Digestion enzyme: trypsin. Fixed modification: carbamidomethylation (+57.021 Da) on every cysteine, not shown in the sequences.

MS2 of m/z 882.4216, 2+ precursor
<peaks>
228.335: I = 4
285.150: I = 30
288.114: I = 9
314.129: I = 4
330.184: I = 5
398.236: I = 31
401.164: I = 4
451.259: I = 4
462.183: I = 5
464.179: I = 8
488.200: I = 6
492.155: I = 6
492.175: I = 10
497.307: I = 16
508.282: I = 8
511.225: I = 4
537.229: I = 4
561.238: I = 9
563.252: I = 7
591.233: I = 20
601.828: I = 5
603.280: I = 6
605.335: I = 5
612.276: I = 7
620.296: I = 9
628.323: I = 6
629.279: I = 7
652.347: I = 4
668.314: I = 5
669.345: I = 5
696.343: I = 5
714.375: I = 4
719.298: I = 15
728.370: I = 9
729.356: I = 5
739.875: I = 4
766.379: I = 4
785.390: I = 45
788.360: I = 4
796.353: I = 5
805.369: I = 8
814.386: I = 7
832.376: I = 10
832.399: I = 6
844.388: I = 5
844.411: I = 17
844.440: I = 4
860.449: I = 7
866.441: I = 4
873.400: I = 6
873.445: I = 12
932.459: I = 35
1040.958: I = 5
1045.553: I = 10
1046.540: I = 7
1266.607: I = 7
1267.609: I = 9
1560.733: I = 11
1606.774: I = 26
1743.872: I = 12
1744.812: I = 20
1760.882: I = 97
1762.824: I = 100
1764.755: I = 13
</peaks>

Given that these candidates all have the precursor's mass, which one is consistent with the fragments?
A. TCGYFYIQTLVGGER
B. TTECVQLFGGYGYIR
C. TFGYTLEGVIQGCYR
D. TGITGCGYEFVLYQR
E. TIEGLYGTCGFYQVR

Candidate B.

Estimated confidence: 0.99
Peak assignments:
451.259: y(3) +YIR
508.282: y(4) +G
728.370: y(6) +GY
785.390: y(7) +G
932.459: y(8) +F
1045.553: y(9) +L
492.175: b(4)
591.233: b(5) +V
719.298: b(6) +Q
832.376: b(7) +L
628.323: y(11)-NH3++
314.129: b(3)-H2O
814.386: b(7)-H2O
464.179: a(4)
873.400: prec-H2O++